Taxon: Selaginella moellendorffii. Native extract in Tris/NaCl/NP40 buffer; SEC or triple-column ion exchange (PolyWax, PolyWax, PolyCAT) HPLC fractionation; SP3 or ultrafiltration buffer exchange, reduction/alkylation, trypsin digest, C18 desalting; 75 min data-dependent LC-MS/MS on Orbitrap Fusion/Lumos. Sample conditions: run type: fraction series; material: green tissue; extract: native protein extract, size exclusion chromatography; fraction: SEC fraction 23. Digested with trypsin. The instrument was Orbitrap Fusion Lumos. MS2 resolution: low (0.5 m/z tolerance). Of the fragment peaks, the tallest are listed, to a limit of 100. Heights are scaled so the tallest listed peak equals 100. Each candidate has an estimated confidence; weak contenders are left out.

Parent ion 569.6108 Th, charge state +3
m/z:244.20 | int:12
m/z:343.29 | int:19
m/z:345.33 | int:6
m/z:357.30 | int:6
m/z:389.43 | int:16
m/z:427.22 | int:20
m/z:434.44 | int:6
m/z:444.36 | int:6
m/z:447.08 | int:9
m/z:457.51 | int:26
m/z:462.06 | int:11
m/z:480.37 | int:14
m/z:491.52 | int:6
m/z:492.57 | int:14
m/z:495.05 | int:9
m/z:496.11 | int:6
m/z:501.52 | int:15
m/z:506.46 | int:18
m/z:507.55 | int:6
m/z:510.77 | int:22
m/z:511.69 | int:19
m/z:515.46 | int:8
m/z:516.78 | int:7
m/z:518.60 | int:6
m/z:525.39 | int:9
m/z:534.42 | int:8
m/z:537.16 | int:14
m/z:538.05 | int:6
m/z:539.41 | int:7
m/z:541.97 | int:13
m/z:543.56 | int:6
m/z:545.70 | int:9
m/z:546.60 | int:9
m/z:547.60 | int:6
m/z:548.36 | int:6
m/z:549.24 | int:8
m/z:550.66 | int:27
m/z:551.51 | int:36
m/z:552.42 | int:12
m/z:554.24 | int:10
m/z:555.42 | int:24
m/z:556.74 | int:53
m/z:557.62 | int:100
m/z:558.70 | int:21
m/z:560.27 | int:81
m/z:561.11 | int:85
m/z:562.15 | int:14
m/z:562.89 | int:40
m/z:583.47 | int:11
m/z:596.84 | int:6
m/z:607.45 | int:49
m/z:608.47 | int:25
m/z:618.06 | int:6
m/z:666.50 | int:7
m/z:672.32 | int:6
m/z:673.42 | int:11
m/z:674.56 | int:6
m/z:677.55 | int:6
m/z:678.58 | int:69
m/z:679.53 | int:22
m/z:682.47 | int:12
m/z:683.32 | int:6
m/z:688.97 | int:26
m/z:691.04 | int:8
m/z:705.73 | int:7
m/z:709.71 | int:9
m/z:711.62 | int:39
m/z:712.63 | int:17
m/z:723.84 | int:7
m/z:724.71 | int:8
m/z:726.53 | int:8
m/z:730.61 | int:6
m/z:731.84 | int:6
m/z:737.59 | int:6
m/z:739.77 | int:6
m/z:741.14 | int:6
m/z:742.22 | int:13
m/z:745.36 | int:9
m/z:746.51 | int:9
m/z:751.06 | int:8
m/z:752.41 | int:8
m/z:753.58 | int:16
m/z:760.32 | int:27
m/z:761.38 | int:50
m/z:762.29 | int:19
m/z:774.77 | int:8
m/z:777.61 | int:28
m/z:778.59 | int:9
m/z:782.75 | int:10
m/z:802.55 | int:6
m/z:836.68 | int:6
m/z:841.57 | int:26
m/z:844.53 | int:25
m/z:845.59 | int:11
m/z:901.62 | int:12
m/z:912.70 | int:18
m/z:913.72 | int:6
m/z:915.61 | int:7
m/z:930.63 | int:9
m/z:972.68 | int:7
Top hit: GKPGMSDEQVADFVAR
Est. probability: 0.99
Alternative assignments: n/a
Chemical formula: C72H115N21O25S
Calculated mass: 1705.8094 Da
Error: +0.7 ppm
Matched intensity: 18%
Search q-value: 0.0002
Measured neutral mass: 1705.811 Da
Fragment assignments: 678.58 is y6; 761.38 is y14++; 607.45 is y5; 777.61 is y7; 679.53 is y6 isotope; 492.57 is y4; 673.42 is b7; 778.59 is y7 isotope; 930.63 is b9; 515.46 is b10++; 345.33 is y3; 802.55 is b8; 674.56 is b7 isotope